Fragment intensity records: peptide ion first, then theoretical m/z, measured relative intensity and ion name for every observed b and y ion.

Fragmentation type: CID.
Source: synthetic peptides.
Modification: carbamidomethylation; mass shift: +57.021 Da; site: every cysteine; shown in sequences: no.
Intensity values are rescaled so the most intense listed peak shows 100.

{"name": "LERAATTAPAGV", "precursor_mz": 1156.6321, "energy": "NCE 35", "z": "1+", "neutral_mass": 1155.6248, "x": [343.198,399.235,414.235,541.309,616.330,642.357,743.405,814.442,914.505,982.532,1039.553,1043.548], "height": [3,8,3,2,2,1,5,20,100,6,17,3], "ann": ["y4","b3","y5","b5","y7","b6","b7","b8","y10","b10","b11","y11"]}

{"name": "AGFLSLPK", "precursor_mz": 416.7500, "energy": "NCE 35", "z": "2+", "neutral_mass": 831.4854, "x": [129.066,147.113,244.166,276.134,352.721,357.250,381.231,389.218,444.282,476.250,557.366,589.334,686.387,704.434,761.456], "height": [7,2,33,29,100,18,6,23,81,8,71,14,3,43,17], "ann": ["b2","y1","y2","b3","y6^2","y3","y7^2","b4","y4","b5","y5","b6","b7","y6","y7"]}

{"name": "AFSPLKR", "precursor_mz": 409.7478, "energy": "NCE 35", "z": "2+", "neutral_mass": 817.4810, "x": [175.119,219.113,257.179,300.695,303.214,306.145,374.229,403.198,416.298,513.351,516.282,600.383,747.451], "height": [8,28,15,100,5,22,18,5,5,75,2,78,1], "ann": ["y1","b2","y4^2","y5^2","y2","b3","y6^2","b4","y3","y4","b5","y5","y6"]}